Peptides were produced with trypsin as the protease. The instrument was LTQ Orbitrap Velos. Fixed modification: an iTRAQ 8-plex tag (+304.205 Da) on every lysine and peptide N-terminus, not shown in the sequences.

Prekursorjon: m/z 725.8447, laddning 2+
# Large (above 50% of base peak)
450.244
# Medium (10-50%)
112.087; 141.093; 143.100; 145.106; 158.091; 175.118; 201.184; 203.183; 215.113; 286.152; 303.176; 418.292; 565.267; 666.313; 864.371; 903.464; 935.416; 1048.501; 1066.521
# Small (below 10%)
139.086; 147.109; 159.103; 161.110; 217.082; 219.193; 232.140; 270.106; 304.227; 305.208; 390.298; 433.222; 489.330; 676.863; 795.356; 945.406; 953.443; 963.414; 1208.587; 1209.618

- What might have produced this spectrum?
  {"IAS(ph)ETDFAGR": 0.99}

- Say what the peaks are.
  y1	175.118
y2	232.140
y3	303.176
y4	450.244
y5	565.267
y6	666.313
y7	795.356
b1	418.292
b2	489.330
y1-NH3	158.091
y2-NH3	215.113
y3-NH3	286.152
y4-NH3	433.222
y8-H3PO4	864.371
y9-H3PO4	935.416
b6-H3PO4	903.464
a1	390.298
precursor-H3PO4(2+)	676.863
TD internal	217.082
immonium R-NH3	112.087
whole tag	305.208

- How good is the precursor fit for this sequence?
  Taking 725.8477 as the calculated m/z, the error equals -4.1 ppm.

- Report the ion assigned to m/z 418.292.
  It is b1 at m/z 418.292: the first residue (I), charge 1+.

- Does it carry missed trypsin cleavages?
  None.

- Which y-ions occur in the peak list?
  y1, y2, y3, y4, y5, y6 and y7.